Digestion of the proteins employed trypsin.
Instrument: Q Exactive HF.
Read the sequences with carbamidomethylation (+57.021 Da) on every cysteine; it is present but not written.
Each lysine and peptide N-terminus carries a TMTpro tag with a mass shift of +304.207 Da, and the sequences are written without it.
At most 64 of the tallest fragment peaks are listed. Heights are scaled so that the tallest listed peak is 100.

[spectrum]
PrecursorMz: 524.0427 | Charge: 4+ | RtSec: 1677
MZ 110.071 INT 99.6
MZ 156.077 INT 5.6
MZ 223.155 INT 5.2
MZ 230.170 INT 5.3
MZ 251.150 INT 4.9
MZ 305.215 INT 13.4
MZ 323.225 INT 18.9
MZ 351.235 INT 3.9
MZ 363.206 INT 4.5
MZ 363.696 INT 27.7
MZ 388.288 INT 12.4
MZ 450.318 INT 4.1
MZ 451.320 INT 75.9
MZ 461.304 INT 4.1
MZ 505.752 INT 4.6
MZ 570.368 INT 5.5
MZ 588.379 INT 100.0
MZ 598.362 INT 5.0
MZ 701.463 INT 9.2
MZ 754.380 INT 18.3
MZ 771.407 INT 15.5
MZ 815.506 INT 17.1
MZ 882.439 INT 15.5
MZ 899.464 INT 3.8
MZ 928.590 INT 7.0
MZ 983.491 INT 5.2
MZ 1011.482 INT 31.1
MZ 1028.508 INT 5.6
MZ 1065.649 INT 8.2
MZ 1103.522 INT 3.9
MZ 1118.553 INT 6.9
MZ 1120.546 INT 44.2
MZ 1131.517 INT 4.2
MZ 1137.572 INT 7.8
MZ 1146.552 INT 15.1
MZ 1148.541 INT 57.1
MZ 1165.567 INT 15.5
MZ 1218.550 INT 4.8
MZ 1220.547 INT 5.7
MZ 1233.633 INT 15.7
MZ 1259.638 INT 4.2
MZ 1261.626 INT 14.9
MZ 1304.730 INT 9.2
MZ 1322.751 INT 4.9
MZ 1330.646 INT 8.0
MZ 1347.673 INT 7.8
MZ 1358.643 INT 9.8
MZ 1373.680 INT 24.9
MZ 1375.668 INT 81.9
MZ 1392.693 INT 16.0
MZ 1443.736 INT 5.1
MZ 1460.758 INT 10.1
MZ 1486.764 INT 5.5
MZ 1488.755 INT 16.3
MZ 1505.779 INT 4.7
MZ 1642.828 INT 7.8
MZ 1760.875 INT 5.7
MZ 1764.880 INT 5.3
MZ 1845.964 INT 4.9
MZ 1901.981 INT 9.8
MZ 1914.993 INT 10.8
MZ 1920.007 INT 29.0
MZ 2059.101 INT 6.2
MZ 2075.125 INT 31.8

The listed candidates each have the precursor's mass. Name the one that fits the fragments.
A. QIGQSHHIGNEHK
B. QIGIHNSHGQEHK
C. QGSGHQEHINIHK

(C)

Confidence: high
Marked peaks: 451.320: y1, 588.379: y2, 701.463: y3, 351.235: y3 2+, 815.506: y4, 928.590: y5, 1065.649: y6, 1322.751: y8, 771.407: b5, 899.464: b6, 1028.508: b7, 1165.567: b8, 1392.693: b10, 1505.779: b11, 1642.828: b12, 570.368: y2-H2O, 1304.730: y8-H2O, 754.380: b5-NH3, 882.439: b6-NH3, 1011.482: b7-NH3, 505.752: b7-H2O 2+, 1148.541: b8-NH3, 1261.626: b9-NH3, 1375.668: b10-NH3, 1488.755: b11-NH3, 1137.572: a8, 223.155: internal-HI-CO, 251.150: internal-HI, 110.071: imm H, 305.215: whole tag